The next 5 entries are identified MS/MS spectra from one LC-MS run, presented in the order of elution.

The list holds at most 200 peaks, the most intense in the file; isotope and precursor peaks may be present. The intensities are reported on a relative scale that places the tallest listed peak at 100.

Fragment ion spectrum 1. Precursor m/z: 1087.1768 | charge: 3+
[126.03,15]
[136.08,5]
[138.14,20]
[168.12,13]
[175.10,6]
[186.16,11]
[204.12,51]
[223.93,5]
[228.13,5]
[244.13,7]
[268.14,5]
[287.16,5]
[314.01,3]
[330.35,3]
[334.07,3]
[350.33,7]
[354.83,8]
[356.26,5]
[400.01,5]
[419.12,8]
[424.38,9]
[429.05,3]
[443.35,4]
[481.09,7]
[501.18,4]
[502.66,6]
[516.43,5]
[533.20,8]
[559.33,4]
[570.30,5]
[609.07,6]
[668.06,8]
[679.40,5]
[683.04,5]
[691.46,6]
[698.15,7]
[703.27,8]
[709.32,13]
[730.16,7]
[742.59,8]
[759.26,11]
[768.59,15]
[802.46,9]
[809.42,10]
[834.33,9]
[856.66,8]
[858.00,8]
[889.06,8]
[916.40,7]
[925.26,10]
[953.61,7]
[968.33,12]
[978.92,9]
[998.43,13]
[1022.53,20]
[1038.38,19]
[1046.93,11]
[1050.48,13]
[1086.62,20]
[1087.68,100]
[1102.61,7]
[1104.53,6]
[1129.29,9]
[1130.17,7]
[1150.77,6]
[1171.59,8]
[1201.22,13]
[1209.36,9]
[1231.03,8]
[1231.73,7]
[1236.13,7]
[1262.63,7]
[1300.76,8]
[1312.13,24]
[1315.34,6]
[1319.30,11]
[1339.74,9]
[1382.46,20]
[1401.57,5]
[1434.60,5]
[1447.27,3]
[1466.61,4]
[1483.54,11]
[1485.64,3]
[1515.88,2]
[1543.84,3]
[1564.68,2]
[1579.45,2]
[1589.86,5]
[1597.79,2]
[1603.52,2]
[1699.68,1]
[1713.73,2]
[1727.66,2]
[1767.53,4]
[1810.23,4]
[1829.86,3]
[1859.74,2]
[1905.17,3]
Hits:
* IRETKEVYEGEVTELTPCETENPMGGYGK (highly likely)
Modifications: none; Molecular formula: C139H219N35O51S2; Bond coverage: 11 of 28; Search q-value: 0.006; Stretches of unproven order: I1-V7, Y8-E11, V12-L15, P17-E19, T20-N22, P23-M24
Annotation: 204.12: y2, 1382.46: y13, 1038.38: b28^3+, 709.32: y7, 186.16: y2-H2O, 1483.54: y14, 424.38: y4, 978.92: b17-H2O^2+, 889.06: b15^2+, 742.59: y14^2+, 668.06: b11^2+, 481.09: y5, 1104.53: b19^2+, 136.08: immonium Y, 429.05: b7^2+, 1447.27: b26^2+, 1564.68: y28-H2O^2+

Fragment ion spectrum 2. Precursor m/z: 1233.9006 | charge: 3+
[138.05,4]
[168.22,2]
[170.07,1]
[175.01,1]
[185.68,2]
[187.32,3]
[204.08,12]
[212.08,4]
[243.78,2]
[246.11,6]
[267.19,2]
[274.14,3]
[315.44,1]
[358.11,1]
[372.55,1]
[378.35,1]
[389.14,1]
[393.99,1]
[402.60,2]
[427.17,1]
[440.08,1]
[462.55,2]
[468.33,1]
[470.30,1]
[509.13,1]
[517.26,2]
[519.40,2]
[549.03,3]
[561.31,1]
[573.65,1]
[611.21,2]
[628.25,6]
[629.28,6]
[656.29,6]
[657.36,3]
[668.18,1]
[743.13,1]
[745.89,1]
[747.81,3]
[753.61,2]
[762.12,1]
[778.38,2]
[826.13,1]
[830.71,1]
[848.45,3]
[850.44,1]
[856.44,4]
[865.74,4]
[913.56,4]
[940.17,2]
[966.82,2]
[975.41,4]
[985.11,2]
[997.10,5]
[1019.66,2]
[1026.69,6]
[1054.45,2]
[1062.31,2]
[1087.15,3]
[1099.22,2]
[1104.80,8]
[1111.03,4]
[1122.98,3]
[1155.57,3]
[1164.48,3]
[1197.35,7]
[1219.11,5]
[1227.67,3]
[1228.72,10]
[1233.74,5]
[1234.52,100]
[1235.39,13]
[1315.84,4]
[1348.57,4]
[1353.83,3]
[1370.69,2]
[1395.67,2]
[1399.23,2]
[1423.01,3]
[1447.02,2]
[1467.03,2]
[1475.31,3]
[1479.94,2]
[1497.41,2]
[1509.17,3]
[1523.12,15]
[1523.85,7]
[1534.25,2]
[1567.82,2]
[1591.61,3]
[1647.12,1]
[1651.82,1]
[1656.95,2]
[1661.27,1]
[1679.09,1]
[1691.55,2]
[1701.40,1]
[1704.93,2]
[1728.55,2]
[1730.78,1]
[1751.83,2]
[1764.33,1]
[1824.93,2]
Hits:
* FLEEHPGGEEVLREQAGGDATETFEDIGHSTDAR (highly likely)
Modifications: none; Molecular formula: C156H235N45O60; Bond coverage: 9 of 33; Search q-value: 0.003; Stretches of unproven order: F1-E4, P6-Q15, A16-E22, T23-D26, G28-H29, S30-D32
Annotation: 1523.12: y29^2+, 656.29: b5, 246.11: y2, 628.25: a5, 856.44: y8, 1348.57: y12, 975.41: y19^2+, 1423.01: b26^2+, 549.03: y5, 1591.61: y30^2+, 657.36: b5 M+1, 519.40: b4, 743.13: y7, 1661.27: b31-H2O^2+, 175.01: y1, 372.55: y7^2+

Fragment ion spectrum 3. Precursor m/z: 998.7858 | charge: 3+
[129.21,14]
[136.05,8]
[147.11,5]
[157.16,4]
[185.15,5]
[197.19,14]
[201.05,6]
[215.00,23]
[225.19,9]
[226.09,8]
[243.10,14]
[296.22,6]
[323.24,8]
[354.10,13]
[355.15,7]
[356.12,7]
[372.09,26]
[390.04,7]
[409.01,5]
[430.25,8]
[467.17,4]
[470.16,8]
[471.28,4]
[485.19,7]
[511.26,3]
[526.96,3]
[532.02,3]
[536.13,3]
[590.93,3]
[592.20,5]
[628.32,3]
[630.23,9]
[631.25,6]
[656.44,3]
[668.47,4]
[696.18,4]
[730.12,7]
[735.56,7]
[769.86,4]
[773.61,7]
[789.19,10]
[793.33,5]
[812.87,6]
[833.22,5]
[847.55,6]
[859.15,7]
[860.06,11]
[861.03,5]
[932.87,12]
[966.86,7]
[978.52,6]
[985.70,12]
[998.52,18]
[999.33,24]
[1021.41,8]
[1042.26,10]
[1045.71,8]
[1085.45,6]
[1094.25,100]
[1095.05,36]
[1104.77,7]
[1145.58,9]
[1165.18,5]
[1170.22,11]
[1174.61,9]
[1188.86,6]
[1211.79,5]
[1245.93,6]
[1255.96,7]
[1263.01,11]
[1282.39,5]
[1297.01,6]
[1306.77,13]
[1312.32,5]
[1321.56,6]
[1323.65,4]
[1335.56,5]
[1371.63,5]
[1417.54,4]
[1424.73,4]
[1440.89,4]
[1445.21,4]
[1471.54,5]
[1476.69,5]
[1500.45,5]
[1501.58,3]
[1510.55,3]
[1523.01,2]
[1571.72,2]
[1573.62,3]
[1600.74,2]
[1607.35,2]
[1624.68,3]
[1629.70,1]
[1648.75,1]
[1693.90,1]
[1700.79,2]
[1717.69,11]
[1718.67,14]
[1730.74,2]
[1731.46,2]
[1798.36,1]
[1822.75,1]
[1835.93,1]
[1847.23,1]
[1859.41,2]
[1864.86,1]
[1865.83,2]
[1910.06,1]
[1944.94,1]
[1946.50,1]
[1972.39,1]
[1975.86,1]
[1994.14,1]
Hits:
* EIELYGCPPQFPEEEEEEEEEKLAK (highly likely)
Modifications: none; Molecular formula: C131H196N28O50S; Bond coverage: 9 of 24; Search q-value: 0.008; Protein: Leucine--tRNA ligase, cytoplasmic (lars1.L, Q6AX83); Stretches of unproven order: E1-I2, Y5-G6, P9-Q10, P12-A24
Annotation: 1094.25: y18^2+, 372.09: b3, 215.00: a2, 1718.67: y14 M+1, 243.10: b2, 129.21: y1-H2O, 354.10: b3-H2O, 932.87: y15^2+, 1717.69: y14, 225.19: b2-H2O, 1145.58: y19^2+, 630.23: b5-H2O, 1045.71: y17^2+, 136.05: immonium Y, 485.19: b4, 201.05: y2-NH3, 1312.32: y22^2+, 147.11: y1, 467.17: b4-H2O, 1864.86: y15

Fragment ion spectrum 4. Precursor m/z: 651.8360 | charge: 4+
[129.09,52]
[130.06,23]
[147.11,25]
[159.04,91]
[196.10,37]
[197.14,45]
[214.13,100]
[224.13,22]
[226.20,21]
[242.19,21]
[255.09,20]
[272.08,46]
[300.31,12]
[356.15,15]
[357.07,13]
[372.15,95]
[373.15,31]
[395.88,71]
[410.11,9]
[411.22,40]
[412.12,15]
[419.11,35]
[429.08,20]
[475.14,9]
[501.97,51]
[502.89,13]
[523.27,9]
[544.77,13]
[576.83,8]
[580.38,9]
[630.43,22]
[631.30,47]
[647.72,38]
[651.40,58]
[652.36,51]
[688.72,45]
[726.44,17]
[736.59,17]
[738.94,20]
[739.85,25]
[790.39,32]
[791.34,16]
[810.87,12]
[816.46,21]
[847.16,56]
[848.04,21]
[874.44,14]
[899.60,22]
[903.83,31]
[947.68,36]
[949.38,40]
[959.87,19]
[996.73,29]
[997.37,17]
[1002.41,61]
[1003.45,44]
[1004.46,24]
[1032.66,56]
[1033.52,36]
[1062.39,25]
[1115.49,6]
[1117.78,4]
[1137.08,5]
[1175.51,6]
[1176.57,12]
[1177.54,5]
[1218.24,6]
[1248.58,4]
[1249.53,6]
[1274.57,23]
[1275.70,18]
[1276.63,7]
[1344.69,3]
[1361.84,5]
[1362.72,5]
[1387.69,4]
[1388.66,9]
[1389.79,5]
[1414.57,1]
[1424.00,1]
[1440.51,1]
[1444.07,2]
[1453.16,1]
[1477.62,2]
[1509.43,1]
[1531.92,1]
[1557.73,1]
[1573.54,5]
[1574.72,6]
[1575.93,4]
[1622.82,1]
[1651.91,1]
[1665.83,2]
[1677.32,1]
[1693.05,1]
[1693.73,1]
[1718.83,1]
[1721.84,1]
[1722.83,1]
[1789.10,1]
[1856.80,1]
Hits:
* QIWLGLFDDRSSAIPDFRDPQK (almost certain)
Modifications: none; Molecular formula: C118H178N32O35; Bond coverage: 10 of 21; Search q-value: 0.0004; Stretches of unproven order: Q1-I2, G5-L6, F7-D8, D9-A13, P15-D16, F17-D19, P20-Q21
Annotation: 214.13: a2, 372.15: y3, 159.04: immonium W, 395.88: y6^2+, 1002.41: y8, 1032.66: y18^2+, 129.09: y1-H2O, 501.97: y8^2+, 688.72: y18^3+, 1003.45: y8 M+1, 411.22: b3-NH3, 947.68: y16^2+, 790.39: y6, 373.15: y3 M+1, 147.11: y1, 224.13: b2-H2O, 816.46: y14^2+, 242.19: b2, 736.59: b13-H2O^2+, 726.44: y19^3+, 791.34: y6 M+1, 412.12: b3-NH3 M+1, 356.15: b6^2+, 544.77: y14^3+ or b9^2+, 410.11: b3-H2O, 580.38: b5-H2O, 523.27: b4-H2O, 1115.49: y9

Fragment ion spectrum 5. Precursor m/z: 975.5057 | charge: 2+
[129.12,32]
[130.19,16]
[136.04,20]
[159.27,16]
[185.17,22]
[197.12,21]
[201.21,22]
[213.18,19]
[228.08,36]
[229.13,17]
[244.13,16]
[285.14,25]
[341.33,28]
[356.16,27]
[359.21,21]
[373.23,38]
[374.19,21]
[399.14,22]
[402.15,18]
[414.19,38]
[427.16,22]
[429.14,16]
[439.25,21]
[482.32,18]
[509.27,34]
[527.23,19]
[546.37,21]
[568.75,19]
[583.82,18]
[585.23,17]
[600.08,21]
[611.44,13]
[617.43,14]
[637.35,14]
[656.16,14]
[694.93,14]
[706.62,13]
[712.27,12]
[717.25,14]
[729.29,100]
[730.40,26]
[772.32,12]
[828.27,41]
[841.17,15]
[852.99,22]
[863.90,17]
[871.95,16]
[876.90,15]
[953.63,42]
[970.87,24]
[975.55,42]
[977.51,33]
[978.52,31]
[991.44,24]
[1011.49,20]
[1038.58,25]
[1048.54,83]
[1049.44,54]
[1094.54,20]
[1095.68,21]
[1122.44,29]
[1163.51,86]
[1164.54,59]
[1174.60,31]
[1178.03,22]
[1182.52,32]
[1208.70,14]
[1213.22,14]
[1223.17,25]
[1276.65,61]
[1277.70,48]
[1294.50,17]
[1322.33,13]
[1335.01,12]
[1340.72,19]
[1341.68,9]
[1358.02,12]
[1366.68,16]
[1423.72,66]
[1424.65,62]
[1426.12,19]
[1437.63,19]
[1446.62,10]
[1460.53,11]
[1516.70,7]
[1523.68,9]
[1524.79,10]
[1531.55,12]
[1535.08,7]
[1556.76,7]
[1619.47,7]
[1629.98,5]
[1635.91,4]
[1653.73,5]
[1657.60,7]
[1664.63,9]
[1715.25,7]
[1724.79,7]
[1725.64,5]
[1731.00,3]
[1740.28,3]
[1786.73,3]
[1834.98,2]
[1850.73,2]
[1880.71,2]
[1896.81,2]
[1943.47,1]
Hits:
* EGINIFLDGYVPTENLR (highly likely)
Modifications: none; Molecular formula: C88H136N22O28; Bond coverage: 9 of 16; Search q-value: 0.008; Stretches of unproven order: E1-N4, P12-E14, N15-R17
Annotation: 729.29: y6, 1163.51: y10, 1048.54: y9, 1423.72: y12, 1424.65: y12 M+1, 1276.65: y11, 1164.54: y10 M+1, 1049.44: y9 M+1, 1277.70: y11 M+1, 828.27: y7, 414.19: b4, 509.27: b5-H2O, 1122.44: b10, 730.40: y6 M+1, 991.44: y8, 136.04: immonium Y, 1094.54: a10, 527.23: b5, 402.15: y3, 712.27: y12^2+ or y6-NH3

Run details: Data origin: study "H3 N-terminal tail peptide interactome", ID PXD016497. Sample origin: Xenopus laevis. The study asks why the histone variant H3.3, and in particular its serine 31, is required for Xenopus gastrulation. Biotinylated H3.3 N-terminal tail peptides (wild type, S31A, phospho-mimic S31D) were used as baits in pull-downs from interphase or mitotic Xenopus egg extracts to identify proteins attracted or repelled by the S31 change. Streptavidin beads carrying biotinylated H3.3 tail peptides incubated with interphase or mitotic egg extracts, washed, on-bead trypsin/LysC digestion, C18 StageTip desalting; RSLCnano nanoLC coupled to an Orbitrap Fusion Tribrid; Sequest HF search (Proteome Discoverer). Experimental condition: material: egg extract; extract: biotinylated H3.3 N-terminal tail peptide pull-down, streptavidin beads. Cleaved with trypsin. Peptide fragmentation: HCD. Expect fragment mass errors of up to 0.5 m/z.